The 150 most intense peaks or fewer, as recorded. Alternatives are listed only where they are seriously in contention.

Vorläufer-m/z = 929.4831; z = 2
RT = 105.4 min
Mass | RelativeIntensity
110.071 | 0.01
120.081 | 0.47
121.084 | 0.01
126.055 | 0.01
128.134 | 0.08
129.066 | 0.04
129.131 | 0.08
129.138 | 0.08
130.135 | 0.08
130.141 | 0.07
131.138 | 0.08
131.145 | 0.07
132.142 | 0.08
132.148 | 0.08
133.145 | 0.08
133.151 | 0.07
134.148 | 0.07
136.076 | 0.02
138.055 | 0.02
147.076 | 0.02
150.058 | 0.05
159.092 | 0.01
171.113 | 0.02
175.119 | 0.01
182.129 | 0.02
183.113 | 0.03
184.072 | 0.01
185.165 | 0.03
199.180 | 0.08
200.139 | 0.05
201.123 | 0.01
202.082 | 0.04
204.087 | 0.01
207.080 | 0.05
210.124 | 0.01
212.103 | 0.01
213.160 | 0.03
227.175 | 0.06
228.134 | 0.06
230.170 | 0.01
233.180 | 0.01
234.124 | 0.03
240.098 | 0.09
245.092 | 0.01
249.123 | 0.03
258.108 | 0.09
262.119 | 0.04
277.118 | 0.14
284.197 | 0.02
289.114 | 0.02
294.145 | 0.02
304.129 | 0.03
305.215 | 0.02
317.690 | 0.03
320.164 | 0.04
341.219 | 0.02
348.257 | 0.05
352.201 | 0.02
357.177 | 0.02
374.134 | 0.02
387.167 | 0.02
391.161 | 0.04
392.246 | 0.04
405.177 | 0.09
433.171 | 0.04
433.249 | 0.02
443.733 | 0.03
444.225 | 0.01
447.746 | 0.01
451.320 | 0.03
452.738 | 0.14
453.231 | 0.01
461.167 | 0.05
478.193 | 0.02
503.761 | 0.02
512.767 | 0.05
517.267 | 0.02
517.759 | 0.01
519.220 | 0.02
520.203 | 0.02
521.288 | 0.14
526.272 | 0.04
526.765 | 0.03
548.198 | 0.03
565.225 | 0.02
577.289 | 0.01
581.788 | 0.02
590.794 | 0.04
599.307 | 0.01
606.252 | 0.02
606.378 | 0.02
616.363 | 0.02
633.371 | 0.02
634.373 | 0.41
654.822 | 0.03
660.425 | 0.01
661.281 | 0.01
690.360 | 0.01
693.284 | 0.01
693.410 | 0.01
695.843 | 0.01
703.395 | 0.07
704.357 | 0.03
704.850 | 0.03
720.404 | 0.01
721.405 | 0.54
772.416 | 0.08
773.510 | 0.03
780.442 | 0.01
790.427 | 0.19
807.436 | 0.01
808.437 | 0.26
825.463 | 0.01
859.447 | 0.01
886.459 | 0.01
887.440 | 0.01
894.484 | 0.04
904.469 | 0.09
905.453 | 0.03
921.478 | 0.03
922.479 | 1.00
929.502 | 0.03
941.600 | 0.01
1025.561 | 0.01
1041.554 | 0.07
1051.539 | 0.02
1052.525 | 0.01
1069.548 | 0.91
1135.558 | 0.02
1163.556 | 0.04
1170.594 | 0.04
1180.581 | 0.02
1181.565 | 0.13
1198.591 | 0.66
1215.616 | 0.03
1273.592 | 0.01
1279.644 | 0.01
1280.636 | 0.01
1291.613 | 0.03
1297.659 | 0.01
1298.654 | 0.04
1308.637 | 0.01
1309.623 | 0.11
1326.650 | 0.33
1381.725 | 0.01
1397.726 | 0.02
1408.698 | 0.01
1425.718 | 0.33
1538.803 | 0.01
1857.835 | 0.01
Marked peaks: 150.058 y1 +M, 207.080 y2 +G, 320.164 y3 +L, 433.249 y4 +I, 392.246 b1 +[TMTpro]-S, 521.288 b2 +E, 634.373 b3 +L, 721.405 b4 +S, 808.437 b5 +S, 922.479 b6 +N, 1069.548 b7 +F, 1198.591 b8 +E, 1326.650 b9 +Q, 1425.718 b10 +V, 1538.803 b11 +I, 616.363 b3-H2O, 703.395 b4-H2O, 790.427 b5-H2O, 904.469 b6-H2O, 905.453 b6-NH3, 1051.539 b7-H2O, 1052.525 b7-NH3, 1180.581 b8-H2O, 1181.565 b8-NH3, 1308.637 b9-H2O, 1309.623 b9-NH3, 1408.698 b10-NH3, 606.378 a3, 693.410 a4, 780.442 a5, 894.484 a6, 1041.554 a7, 1170.594 a8, 1298.654 a9, 1397.726 a10, 171.113 internal-LG, 183.113 internal-LS-H2O, 184.072 internal-SN-H2O, 185.165 internal-VI-CO, 199.180 internal-IL-CO, 200.139 internal-QV-CO, 201.123 internal-LS, 202.082 internal-SN, 213.160 internal-VI, 227.175 internal-IL, 228.134 internal-QV, 234.124 internal-NF-CO, 240.098 internal-EQ-H2O, 249.123 internal-FE-CO, 258.108 internal-EQ, 262.119 internal-NF, 277.118 internal-FE, 284.197 internal-ILG, 289.114 internal-SSN, 341.219 internal-QVI, 357.177 internal-EQV, 387.167 internal-FEQ-H2O, 391.161 internal-NFE, 405.177 internal-FEQ, 478.193 internal-SNFE, 519.220 internal-NFEQ, 120.081 imm(F), 305.215 whole tag, 128.134 tag reporter, 129.131 tag reporter, 129.138 tag reporter, 130.135 tag reporter, 130.141 tag reporter, 131.138 tag reporter, 131.145 tag reporter, 132.142 tag reporter, 132.148 tag reporter, 133.145 tag reporter, 133.151 tag reporter, 134.148 tag reporter, 121.084 imm(F) iso1
ID: [TMTpro]-SELSSNFEQVILGM
Assignment confidence: 99%
Monoisotopic mass: 1856.9515 Da | Precursor mass error: +0.1 ppm | From protein: Annexin A4 (Anxa4, P55260) | Location: 70-83 | Order not shown by the fragments: none

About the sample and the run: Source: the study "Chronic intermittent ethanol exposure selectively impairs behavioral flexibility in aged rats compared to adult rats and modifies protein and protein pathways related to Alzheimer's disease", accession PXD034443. Sample from Rattus norvegicus. Conditions of this sample: material: hippocampus; time: aged (70 weeks old at start); tmt mix: ethanol gavage and water gavage rats; fraction: 1. Enzyme: trypsin. The data come from Q Exactive HF.